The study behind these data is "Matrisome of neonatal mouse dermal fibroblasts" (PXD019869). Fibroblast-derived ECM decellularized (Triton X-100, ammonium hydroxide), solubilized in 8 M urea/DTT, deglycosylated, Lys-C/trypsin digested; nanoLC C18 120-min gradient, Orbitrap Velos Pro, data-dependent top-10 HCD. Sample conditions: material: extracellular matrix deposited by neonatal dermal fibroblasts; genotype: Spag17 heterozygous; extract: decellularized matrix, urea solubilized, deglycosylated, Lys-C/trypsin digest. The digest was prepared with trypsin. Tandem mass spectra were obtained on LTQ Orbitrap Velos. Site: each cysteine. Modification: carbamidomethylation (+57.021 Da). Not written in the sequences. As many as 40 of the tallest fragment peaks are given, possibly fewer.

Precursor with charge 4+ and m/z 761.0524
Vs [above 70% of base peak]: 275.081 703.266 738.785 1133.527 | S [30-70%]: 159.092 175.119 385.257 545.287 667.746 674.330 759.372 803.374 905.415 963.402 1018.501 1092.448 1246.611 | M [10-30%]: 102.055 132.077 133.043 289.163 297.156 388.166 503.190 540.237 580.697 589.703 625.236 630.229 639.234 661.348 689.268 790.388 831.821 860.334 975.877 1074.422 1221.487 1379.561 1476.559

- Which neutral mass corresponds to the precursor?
  Result 3040.180 Da; calc: (m/z − 1.00728) × 4.

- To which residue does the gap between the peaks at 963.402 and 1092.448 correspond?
  Spacing 129.046 -> glutamate (E), residue mass 129.043.

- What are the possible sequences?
  1. HRMDACCCSVGAAWGTEECEECPLR (almost certain)

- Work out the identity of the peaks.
  175.119 = y_1, 385.257 = y_3, 545.287 = y_4, 674.330 = y_5, 803.374 = y_6, 963.402 = y_7, 1092.448 = y_8, 1221.487 = y_9, 1379.561 = y_11, 540.237 = b_4, 589.703 = b_9^2, 639.234 = b_10^2, 667.746 = b_11^2, 703.266 = b_12^2, 1476.559 = b_13, 738.785 = b_13^2, 831.821 = b_14^2, 860.334 = b_15^2, 580.697 = b_9-H2O^2, 630.229 = b_10-H2O^2, 102.055 = Imm-E, 133.043 = Imm-C(cam), 159.092 = Imm-W